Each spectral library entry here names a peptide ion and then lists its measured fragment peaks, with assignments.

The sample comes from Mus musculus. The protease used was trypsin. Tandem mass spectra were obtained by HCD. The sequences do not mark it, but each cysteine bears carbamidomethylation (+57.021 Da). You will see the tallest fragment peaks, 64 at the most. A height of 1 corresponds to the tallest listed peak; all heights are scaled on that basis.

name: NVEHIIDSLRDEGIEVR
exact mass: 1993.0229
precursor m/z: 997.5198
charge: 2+
peak_mz,I(rel),Ion
147.113,0.02,
175.119,0.17,y1
186.124,0.04,a2
201.123,0.02,internal SL
214.119,0.03,b2
217.017,0.04,
274.187,0.36,y2
479.263,0.02,internal VEHI
480.217,0.09,b4
565.306,0.02,a5
573.335,0.12,y5
587.313,0.08,y10++
593.304,0.11,b5
702.378,0.27,y6
706.394,0.04,b6
735.359,0.02,
804.389,0.02,b7-NH3
817.404,0.05,y7
817.925,0.03,y14-NH3++
818.425,0.04,y14-NH3++ isotope
821.414,0.24,b7
826.443,0.23,y14++
846.954,0.03,
860.934,0.04,b15++
861.426,0.04,
890.964,0.04,y15++
904.414,0.02,
908.440,0.02,b8
910.464,0.02,b16++
940.497,0.02,y16++
944.484,0.03,
945.474,0.02,
959.482,0.02,
964.991,0.02,
967.492,0.05,
975.511,0.03,
976.506,0.05,
979.480,0.04,
980.002,0.05,
980.500,0.11,
980.986,0.05,
987.976,0.05,
988.516,0.23,prec-H2O++
989.006,1.00,prec-NH3++
989.985,0.04,
1053.469,0.02,
1155.595,0.02,
1156.593,0.04,y10-NH3
1173.621,0.25,y10
1177.625,0.03,b10
1195.637,0.02,
1271.620,0.04,y11-NH3
1275.624,0.02,b11-NH3
1288.628,0.02,
1292.660,0.20,b11
1384.718,0.05,y12-NH3
1385.692,0.03,
1421.703,0.08,b12
1468.728,0.04,
1497.788,0.03,y13-NH3
1591.810,0.02,b14
1703.798,0.02,
1720.849,0.23,b15
1819.925,0.05,b16
Certainty: secure

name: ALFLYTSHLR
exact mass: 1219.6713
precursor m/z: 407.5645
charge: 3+
peak_mz,I(rel),Ion
86.097,0.35,Imm-L/I
102.092,0.08,
114.565,0.04,
120.081,0.22,Imm-F
123.117,0.70,
129.102,0.06,
136.076,0.10,Imm-Y
140.143,0.07,
143.094,0.41,
145.049,0.14,
147.113,0.07,
157.133,0.19,a2
162.076,0.06,
166.159,0.06,
171.125,0.24,
175.119,0.06,y1
184.133,0.25,
185.127,0.05,b2
185.165,0.18,
190.124,0.05,
193.138,0.13,
202.107,1.00,
208.812,0.04,
215.116,0.05,
227.138,0.07,
233.165,0.14,
243.146,0.10,
245.149,0.15,
246.131,0.08,
258.170,0.12,
261.159,0.05,
265.160,0.06,
284.185,0.23,
284.683,0.43,
302.196,0.05,
303.204,0.05,
306.696,0.08,
312.714,0.09,
324.217,0.09,
325.722,0.06,
327.229,0.05,
334.727,0.06,
346.149,0.08,
355.231,0.05,
367.259,0.04,
384.735,0.19,
385.230,0.05,
392.744,0.08,
402.210,0.07,
425.773,0.06,
445.251,0.05,y7++
456.753,0.05,
485.285,0.24,
512.293,0.07,y4
526.324,0.06,
528.328,0.06,
541.346,0.05,
545.308,0.05,
585.372,0.06,
600.407,0.09,
613.340,0.11,y5
685.390,0.06,
699.484,0.05,
776.402,0.16,y6
Certainty: secure